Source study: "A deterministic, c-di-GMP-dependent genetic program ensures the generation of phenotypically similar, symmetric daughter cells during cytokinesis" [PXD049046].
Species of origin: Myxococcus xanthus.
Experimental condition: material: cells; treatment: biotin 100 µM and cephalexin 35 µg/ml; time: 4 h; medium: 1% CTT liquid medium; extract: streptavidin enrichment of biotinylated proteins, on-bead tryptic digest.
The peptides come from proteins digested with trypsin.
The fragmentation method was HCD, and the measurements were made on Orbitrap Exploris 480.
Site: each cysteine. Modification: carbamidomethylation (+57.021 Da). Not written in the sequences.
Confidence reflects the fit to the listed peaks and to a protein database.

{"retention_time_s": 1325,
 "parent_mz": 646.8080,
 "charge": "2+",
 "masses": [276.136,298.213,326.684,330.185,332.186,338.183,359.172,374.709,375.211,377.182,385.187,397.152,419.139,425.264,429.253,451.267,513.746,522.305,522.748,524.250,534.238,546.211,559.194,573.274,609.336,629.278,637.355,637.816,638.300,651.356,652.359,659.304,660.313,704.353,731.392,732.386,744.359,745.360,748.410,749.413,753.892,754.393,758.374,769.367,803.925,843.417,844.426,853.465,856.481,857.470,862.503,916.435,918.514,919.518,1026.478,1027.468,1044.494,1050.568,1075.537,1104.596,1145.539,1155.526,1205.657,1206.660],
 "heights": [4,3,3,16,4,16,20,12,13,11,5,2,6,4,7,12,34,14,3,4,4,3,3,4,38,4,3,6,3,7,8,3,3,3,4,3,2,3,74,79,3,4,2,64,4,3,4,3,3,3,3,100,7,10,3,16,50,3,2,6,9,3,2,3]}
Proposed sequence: FTQFCSALYR [0.99]
Calculated monoisotopic mass: 1291.6019 Da; Explained intensity: 54%; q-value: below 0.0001; Protein match: Succinate--CoA ligase [ADP-forming] subunit beta (sucC, Q1D6I9); Protein positions: 177-186; Species: Myxococcus xanthus; Neutral mass: 1291.601 Da; Stretches of unproven order: Y9-R10
Annotation: internal-QF (276.14); y2 (338.18); b3-H2O (359.17); b3 (377.18); y6^2 (385.19); y3 (451.27); y8-H2O^2 (513.75); y4 (522.31); y8^2 (522.75); b4 (524.25); y9^2 (573.27); y5 (609.34); p-NH3^2 (638.30); y6 (769.37); y7 (916.44); y8-H2O (1026.48); y8-NH3 (1027.47); y8 (1044.49); y9 (1145.54)
Probable second peptide in the scan: VMVVVSDTGQGIPPEHLR (3+), giving b3 (330.19); y3 (425.26); b4 (429.25); y5 (651.36); y6 (748.41); y8 (918.51)